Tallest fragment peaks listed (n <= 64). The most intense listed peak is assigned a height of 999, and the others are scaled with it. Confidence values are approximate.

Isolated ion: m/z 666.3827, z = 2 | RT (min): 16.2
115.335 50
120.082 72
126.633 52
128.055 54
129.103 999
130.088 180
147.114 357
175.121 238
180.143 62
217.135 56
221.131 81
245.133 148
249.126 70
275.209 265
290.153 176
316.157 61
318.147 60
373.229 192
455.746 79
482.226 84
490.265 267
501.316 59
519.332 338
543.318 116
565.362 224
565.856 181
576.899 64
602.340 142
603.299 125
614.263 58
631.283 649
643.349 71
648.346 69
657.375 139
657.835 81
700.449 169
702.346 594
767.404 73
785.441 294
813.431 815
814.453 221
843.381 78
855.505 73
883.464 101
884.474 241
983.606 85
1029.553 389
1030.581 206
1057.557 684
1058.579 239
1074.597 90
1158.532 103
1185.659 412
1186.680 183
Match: SDIMRPIPFKK
Conf.: 99%
Close rivals: none found
Formula: C61H102N16O15S; Theoretical neutral mass: 1330.7431 Da; Bonds covered: 5 of 10; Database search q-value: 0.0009; Protein match: Selenate reductase, YgfK subunit (DEACI_0297, A0A8S0Y4I8); Residues: 2-12; Species: Acididesulfobacillus acetoxydans; Order not fixed by the main ion series: S1-R5, P6-I7
Annotation: 120.08 immonium F; 129.10 y1-H2O; 130.09 y1-NH3; 147.11 y1; 275.21 y2; 455.75 b8++; 519.33 y4; 603.30 b5; 657.38 precursor-H2O++; 785.44 a7; 813.43 b7; 1057.56 b9; 1185.66 b10

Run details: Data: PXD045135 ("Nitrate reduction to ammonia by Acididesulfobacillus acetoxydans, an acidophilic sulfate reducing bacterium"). Origin (species): Acididesulfobacillus acetoxydans. Conditions of this sample: strain: DSM 29876; material: cells; medium: anoxic basal medium with glycerol and yeast extract; time: mid-exponential phase; treatment: sulfate as electron acceptor (20 mM sulfate). Peptides were produced with trypsin as the protease. Fragmentation: HCD; instrument: Orbitrap Exploris 480.